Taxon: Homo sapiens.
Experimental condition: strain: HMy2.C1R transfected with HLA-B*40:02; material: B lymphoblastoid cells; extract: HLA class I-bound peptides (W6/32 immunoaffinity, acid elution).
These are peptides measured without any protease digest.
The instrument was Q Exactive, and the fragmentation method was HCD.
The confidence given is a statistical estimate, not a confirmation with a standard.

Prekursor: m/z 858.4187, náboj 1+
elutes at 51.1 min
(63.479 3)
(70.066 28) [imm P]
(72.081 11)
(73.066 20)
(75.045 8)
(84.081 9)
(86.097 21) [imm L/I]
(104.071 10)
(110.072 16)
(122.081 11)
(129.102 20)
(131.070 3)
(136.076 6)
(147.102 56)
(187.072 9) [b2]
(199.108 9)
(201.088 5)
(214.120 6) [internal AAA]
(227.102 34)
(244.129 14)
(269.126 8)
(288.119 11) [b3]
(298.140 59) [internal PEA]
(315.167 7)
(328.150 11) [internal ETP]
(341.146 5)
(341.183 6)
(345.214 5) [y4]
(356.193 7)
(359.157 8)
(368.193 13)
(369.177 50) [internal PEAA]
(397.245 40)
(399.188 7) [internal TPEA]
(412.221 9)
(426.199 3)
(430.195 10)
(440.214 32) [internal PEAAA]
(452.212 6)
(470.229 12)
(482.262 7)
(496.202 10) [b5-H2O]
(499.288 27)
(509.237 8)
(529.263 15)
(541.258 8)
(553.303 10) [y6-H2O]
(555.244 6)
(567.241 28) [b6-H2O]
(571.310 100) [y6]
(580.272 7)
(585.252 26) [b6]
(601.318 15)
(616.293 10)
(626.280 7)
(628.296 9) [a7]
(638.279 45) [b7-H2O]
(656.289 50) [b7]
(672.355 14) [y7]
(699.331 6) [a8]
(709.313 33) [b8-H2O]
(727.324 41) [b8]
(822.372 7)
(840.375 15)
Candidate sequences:
1. GETPEAAAL 99%
Modifications: none | Monoisotopic mass: 857.4131 Da | Precursor mass error: -1.9 ppm | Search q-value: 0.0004 | Protein: ADP-sugar pyrophosphatase (NUDT5, Q9UKK9) | Taxon: Homo sapiens | Measured neutral mass: 857.411 Da | Order not shown by the fragments: G1-E2, P4-E5